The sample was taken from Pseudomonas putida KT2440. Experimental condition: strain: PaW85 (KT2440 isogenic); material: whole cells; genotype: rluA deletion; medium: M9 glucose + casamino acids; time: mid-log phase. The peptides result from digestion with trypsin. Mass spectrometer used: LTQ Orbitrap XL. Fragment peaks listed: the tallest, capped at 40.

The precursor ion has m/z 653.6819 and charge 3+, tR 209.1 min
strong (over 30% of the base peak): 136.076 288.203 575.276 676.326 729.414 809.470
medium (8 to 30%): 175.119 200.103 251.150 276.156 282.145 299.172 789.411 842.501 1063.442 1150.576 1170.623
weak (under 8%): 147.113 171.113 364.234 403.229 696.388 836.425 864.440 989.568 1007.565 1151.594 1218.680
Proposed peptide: AGFGLIHLPTYITGDDLR [99%]
Modifications: none
Molecular formula: C90H139N23O26
Calculated monoisotopic mass: 1958.0262 Da
Bond coverage: 9 of 17
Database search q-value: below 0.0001
From protein: Transcriptional regulator, LysR family (PP_3170, Q88I31)
Organism: Pseudomonas putida
Measured neutral mass: 1958.024 Da
Ions assigned: immonium Y (136.076), int(GL) (171.113), y1 (175.119), int(IH) (251.150), y2 (288.203), int(LIH) (364.234), y3 (403.229), y5 (575.276), y6 (676.326), b7 (696.388), y7 (789.411), b8 (809.470), b16++ (836.425), b10-H2O (989.568), b10 (1007.565), y10 (1150.576), b11 (1170.623)